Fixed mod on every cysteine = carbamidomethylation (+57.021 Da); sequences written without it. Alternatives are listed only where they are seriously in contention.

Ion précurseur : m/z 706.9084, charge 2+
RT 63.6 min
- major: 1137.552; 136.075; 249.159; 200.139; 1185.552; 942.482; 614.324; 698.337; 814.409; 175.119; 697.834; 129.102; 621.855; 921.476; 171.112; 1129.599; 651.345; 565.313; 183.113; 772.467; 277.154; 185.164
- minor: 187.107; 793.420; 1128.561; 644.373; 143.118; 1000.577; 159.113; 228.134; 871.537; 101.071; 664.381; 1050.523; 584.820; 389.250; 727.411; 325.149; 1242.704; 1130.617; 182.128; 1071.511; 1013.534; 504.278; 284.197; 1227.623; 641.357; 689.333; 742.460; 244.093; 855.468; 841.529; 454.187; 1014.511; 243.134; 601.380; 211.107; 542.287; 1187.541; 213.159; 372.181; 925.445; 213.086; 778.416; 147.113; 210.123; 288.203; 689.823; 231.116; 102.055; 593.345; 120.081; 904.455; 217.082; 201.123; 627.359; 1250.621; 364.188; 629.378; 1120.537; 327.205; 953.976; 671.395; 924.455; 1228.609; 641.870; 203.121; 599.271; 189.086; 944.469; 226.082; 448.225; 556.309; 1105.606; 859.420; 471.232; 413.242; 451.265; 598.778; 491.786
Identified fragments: 644.37 -> y6, 772.47 -> y7 +K, 871.54 -> y8 +V, 1000.58 -> y9 +E, 565.31 -> y10^2 +E, 1242.70 -> y11 +L, 621.86 -> y11^2, 671.40 -> y12^2 +V, 171.11 -> b2 +AV, 284.20 -> b3 +L, 413.24 -> b4 +E, 542.29 -> b5 +E, 641.36 -> b6 +V, 491.79 -> b9^2 +KGR, 584.82 -> b11^2 +AD, 556.31 -> y10-H2O^2, 143.12 -> a2, 102.06 -> imm E
Candidate sequences:
  AVLEEVKGRADLL	50%
  AVLEEVKGRADLI	50%
Mass alone cannot separate the I and L versions.
Looks chimeric with: QVNEQYFDTLR, 2+, precursor 706.84. Ions: 175.12 -> y1, 228.13 -> b2, 288.20 -> y2, 389.25 -> y3, 504.28 -> y4, 651.35 -> y5, 814.41 -> y6, 1071.51 -> y8, 1185.55 -> y9

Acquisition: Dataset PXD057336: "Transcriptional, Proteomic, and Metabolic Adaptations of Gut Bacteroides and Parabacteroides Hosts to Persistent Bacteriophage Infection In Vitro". enzyme=trypsin. For these measurements the instrument was Orbitrap Exploris 480 and fragmentation was done by HCD.